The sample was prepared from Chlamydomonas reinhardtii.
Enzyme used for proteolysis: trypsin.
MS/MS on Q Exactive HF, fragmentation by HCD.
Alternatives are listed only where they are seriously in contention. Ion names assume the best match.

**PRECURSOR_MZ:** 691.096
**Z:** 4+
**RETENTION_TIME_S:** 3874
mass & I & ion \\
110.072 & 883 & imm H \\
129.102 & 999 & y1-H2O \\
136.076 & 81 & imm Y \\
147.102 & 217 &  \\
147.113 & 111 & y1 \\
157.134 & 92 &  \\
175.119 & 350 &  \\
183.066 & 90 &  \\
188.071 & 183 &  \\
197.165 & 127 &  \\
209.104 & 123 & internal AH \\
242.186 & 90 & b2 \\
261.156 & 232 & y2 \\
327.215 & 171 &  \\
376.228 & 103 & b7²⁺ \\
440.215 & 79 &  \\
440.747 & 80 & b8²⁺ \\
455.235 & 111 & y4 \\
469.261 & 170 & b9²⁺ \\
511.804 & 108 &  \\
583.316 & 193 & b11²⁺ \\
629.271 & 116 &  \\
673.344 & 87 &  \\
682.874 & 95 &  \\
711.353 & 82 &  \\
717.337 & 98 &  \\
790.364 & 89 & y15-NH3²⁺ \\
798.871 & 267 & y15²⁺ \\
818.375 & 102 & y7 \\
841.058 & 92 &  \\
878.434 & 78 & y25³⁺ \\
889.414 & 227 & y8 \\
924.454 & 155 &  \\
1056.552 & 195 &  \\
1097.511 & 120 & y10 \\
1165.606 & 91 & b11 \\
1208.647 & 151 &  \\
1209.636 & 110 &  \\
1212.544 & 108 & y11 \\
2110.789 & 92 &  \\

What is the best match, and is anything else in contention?
KLATSLHEGLDPSTVDAHAEAYGHNK - 99%

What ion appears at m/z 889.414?
At m/z 889.414 the ion is y8, which denotes the last 8 residues (AEAYGHNK), charge 1+.

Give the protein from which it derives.
Calcium-transporting ATPase (CHLRE_12g505350v5, A0A2K3D2Z5), residues 53 to 78.

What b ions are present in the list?
b2, b7, b8, b9 and b11.

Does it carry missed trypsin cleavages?
1; cleavage was missed after K1.